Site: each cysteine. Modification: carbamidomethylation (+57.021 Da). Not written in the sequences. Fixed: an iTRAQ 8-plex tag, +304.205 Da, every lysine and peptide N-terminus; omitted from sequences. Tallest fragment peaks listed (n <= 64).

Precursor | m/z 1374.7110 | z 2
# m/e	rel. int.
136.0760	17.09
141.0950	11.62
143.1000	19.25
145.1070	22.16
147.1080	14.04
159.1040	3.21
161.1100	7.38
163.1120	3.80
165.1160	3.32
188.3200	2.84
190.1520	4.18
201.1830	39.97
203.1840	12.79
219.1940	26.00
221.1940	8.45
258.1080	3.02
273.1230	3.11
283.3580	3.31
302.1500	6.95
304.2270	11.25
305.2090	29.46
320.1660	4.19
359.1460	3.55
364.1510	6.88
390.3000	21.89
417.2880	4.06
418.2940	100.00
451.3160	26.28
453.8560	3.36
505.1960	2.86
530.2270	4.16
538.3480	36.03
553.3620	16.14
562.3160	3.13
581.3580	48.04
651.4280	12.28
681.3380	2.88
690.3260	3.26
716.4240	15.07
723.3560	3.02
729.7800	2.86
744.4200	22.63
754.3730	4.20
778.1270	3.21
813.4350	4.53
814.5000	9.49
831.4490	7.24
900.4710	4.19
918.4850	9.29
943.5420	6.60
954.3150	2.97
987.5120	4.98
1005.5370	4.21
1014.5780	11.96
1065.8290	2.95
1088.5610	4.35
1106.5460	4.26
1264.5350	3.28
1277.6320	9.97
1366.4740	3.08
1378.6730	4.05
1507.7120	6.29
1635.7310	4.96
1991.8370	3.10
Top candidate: IYYSSSTGNTEQVAEYISK
Assignment confidence: 0.99
Molecular formula: C108[13C]14H190N28[15N]2O41
Precursor mass error: -1.5 ppm
Share of listed intensity explained: 62%
Bond coverage: 15 of 18
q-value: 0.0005
Protein match: Flavodoxin-like domain-containing protein (PTTT1_LOCUS35102, A0A8J9X989)
Position in protein: 41-59
Residues whose order the peaks leave open: S6-T7, G8-N9, Q12-V13
Matched peaks:
- imm Y, 136.0760
- internal EQ, 258.1080
- tag ion, 305.2090
- internal AEY, 364.1510
- a1, 390.3000
- b1, 418.2940
- y1, 451.3160
- y2, 538.3480
- a2, 553.3620
- b2, 581.3580
- y3, 651.4280
- a3, 716.4240
- b3, 744.4200
- b4-H2O, 813.4350
- y4, 814.5000
- b4, 831.4490
- b5-H2O, 900.4710
- b5, 918.4850
- y5, 943.5420
- b6-H2O, 987.5120
- y6, 1014.5780
- b7-H2O, 1088.5610
- b7, 1106.5460
- b9, 1277.6320
- b10, 1378.6730
- b11, 1507.7120

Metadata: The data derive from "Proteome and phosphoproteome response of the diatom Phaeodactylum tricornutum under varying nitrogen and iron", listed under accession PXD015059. Sample source (organism): Phaeodactylum tricornutum. Conditions of this sample: material: cells. enzyme=trypsin. MS/MS acquired on LTQ Orbitrap Velos.